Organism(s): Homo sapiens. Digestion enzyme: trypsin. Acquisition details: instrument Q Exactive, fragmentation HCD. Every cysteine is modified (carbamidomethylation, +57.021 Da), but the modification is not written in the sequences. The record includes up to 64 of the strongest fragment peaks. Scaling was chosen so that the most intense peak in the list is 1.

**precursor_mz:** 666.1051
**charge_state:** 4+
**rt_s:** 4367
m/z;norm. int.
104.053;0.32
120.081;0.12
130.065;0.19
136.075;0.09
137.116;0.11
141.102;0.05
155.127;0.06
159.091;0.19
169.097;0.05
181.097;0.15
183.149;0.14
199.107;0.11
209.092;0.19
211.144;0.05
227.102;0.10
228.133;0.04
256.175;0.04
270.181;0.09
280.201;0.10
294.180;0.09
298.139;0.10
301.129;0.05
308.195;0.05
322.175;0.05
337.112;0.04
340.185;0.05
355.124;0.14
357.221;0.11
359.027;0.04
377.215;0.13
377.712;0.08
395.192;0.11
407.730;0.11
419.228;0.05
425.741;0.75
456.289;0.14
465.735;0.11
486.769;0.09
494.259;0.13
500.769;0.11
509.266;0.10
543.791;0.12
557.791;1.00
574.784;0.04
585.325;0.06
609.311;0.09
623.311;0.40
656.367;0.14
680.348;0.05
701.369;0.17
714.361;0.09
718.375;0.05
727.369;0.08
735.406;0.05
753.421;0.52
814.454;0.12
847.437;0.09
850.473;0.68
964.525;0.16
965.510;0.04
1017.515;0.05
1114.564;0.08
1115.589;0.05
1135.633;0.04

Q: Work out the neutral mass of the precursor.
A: 2660.391 Da, the result of (m/z minus 1.00728) times 4.

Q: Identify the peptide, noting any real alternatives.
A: EPLPPIQQHIWNMLNPPAEVTTK(+8) - 99%

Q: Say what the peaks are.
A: 104.05 -> imm. M; 137.12 -> y1-H2O; 141.10 -> int(PA-CO); 155.13 -> y1; 159.09 -> imm. W; 169.10 -> int(PA); 183.15 -> int(PL-CO); 199.11 -> a2; 209.09 -> b2-H2O; 211.14 -> int(PL); 227.10 -> b2; 228.13 -> int(LN); 256.18 -> y2; 298.14 -> int(PAE); 301.13 -> int(WN); 308.20 -> int(PLP); 322.18 -> b3-H2O; 340.19 -> b3; 357.22 -> y3; 377.22 -> y7++; 395.19 -> int(PPAE); 419.23 -> b4-H2O; 425.74 -> y8++; 456.29 -> y4; 494.26 -> int(PPAEV); 656.37 -> y6; 701.37 -> int(PPIQQH); 718.38 -> b12-H2O++; 735.41 -> y7-H2O; 753.42 -> y7; 850.47 -> y8; 964.53 -> y9; 1135.63 -> b10-H2O

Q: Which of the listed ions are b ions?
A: b2 and b3.